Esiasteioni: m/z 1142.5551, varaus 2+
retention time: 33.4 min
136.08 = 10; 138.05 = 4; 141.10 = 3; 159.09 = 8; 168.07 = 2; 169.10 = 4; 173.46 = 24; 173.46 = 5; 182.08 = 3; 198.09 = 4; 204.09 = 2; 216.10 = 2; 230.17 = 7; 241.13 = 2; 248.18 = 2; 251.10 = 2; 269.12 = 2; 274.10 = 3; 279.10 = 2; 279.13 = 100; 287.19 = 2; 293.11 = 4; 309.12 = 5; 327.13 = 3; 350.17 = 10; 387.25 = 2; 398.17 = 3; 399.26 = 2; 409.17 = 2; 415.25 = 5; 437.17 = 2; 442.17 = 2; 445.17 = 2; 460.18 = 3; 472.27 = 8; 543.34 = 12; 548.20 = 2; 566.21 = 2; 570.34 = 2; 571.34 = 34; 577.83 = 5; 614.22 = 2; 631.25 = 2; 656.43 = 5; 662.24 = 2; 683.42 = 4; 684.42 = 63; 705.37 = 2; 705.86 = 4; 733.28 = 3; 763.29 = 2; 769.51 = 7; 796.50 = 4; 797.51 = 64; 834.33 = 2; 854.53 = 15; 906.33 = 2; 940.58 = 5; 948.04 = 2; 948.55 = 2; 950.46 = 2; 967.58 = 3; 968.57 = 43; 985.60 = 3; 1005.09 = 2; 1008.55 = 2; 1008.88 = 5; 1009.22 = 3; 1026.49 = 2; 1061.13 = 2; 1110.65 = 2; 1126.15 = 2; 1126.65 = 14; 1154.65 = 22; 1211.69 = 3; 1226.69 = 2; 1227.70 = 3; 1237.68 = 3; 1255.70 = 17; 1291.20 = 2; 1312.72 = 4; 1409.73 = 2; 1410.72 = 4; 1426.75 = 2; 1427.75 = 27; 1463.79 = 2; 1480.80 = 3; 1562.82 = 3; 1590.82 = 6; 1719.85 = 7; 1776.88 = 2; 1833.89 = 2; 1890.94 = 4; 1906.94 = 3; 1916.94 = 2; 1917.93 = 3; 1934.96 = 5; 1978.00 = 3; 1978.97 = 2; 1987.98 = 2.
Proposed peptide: (tmt)-GQGVLIGNWTGDYEGGTAPY - almost certain
Formula: C100[13C]4H151N24[15N]O33
Matched intensity: 78%
Bond coverage: 19 of 19
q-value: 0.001
Observed mass: 2283.096 Da
Specificity: one end was not made by the enzyme
Residues whose order the peaks leave open: none
Explained peaks: y1 182.08; y2 279.13; y3 350.17; b1 287.19; b2 415.25; b3 472.27; b4 571.34; b5 684.42; b6 797.51; b7 854.53; b8 968.57; b9 1154.65; b10 1255.70; b11 1312.72; b12 1427.75; b13 1590.82; b14 1719.85; b15 1776.88; b16 1833.89; b17 1934.96; b10-H2O 1237.68; b12-H2O 1409.73; b12-NH3 1410.72; b17-H2O 1916.94; b17-NH3 1917.93; b18-H2O 1987.98; a2 387.25; a4 543.34; a5 656.43; a6 769.51; a8 940.58; a9 1126.65; a10 1227.70; a13 1562.82; a17 1906.94; AP-CO internal 141.10; AP internal 169.10; GGT-H2O internal 198.09; GGT internal 216.10; DY-CO internal 251.10; TGD internal 274.10; DY internal 279.10; YE internal 293.11; TGDY internal 437.17; WTGD internal 460.18; imm Y 136.08; imm W 159.09; tag ion 230.17

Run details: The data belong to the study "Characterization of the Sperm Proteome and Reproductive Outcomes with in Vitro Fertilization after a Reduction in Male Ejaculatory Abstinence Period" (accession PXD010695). The sample was sourced from Homo sapiens. Recorded for this sample: material: sperm from semen; clinical group: normal. The digestion used trypsin. Fragmentation: HCD; instrument: Orbitrap Fusion.